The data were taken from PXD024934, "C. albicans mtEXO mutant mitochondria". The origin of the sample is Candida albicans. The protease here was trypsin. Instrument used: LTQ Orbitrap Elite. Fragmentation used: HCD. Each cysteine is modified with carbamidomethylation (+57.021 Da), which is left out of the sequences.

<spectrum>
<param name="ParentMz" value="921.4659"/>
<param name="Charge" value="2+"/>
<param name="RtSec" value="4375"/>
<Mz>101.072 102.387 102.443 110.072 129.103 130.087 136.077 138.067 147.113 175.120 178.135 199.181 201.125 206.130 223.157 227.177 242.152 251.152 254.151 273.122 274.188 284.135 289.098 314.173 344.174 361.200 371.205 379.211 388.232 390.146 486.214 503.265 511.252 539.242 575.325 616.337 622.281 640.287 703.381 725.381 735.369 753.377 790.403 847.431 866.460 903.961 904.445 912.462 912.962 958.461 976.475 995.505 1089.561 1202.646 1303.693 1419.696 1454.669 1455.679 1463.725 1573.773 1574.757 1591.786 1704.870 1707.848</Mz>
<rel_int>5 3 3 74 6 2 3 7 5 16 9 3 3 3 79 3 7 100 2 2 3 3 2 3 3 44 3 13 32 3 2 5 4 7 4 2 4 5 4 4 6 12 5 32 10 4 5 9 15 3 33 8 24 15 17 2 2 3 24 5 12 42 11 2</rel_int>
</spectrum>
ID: HLQCTLIEGSSLDNVR, probability 0.99
Modified residues: only the fixed ones
Molecular formula: C76H128N24O27S
Backbone bonds with an ion: 14 of 15
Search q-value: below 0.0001
Order taken from the database: S11-L12
Assignments: 175.120 = y1; 274.188 = y2; 388.232 = y3; 503.265 = y4; 703.381 = y6; 790.403 = y7; 847.431 = y8; 976.475 = y9; 1089.561 = y10; 1202.646 = y11; 1303.693 = y12; 1463.725 = y13; 1591.786 = y14; 1704.870 = y15; 251.152 = b2; 379.211 = b3; 539.242 = b4; 640.287 = b5; 753.377 = b6; 866.460 = b7; 995.505 = b8; 371.205 = y3-NH3; 958.461 = y9-H2O; 1573.773 = y14-H2O; 1574.757 = y14-NH3; 361.200 = b3-H2O; 622.281 = b5-H2O; 735.369 = b6-H2O; 223.157 = a2; 511.252 = a4; 725.381 = a6; 912.462 = precursor-H2O^2; 912.962 = precursor-NH3^2; 199.181 = int(LI-CO); 201.125 = int(SL); 227.177 = int(LI); 242.152 = int(LQ); 289.098 = int(QC); 390.146 = int(QCT); 101.072 = immonium Q; 110.072 = immonium H